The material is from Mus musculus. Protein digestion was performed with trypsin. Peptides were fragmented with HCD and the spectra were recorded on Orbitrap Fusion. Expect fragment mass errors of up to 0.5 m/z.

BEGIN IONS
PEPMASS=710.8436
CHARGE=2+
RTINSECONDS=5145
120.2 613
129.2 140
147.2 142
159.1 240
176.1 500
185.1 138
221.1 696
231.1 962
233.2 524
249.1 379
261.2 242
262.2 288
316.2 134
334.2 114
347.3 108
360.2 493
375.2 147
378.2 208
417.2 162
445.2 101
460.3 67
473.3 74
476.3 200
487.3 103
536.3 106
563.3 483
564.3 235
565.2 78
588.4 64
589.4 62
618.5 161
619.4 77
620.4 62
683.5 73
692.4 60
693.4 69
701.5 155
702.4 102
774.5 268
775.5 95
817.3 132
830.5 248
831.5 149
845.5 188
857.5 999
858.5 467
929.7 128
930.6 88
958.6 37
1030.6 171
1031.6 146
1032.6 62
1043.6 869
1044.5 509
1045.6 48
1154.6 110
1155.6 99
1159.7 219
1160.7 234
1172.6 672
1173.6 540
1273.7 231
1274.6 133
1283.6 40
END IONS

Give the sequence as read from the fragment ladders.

The neutral mass is 1419.673 Da for the 2+ precursor at m/z 710.8436.

y ions, from the C-terminus, starting at water plus a proton (19.018):
y1 147.2: +128.2 = K/Q
y2 262.2: +115.0 = D
y3 375.2: +113.0 = L/I
y4 476.3: +101.1 = T
y5 563.3: +87.0 = S
y7 857.5: +294.2 = maybe F + F, or F + M(+15.99), or M + Y, or M(+15.99) + M(+15.99); order not shown
y8 1043.6: +186.1 = W
y9 1172.6: +129.0 = E
y10 1273.7: +101.1 = T
Gap from the last y ion to MH+: 147.0 = F

For the b series, read from the N-terminus and start from a proton (1.007):
b2 249.1: +248.1 = maybe F + T, or M(+15.99) + T; order not shown
b3 378.2: +129.1 = E
b4 564.3: +186.1 = W
b? 1159.7: +595.4 = unidentified residues
b? 1274.6: +114.9 = D
From the final b ion to the whole peptide (MH+ minus water): 128.1 = K/Q

The steps fix FTEW[294.2]STLD(K/Q), where a mass stands for residues that they leave open. Leu and Ile weigh the same, so both are written L.

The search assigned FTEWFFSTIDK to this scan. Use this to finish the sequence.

The gap of 294.2 is FF, calculated 294.137.
Whole peptide: calculated 1419.671 Da, measured 1419.673.

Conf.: high, 99%
Assigned peaks: 129.2 is y1-H2O; 147.2 is y1; 159.1 is imm W; 221.1 is a2; 231.1 is b2-H2O; 249.1 is b2; 262.2 is y2; 360.2 is b3-H2O; 375.2 is y3; 378.2 is b3; 476.3 is y4; 536.3 is a4; 563.3 is y5; 564.3 is b4; 565.2 is b4 M+1; 683.5 is a5; 692.4 is y6-H2O; 857.5 is y7; 1043.6 is y8; 1044.5 is y8 M+1; 1154.6 is y9-H2O; 1155.6 is y9-H2O M+1; 1159.7 is b9; 1172.6 is y9; 1173.6 is y9 M+1; 1273.7 is y10; 1274.6 is b10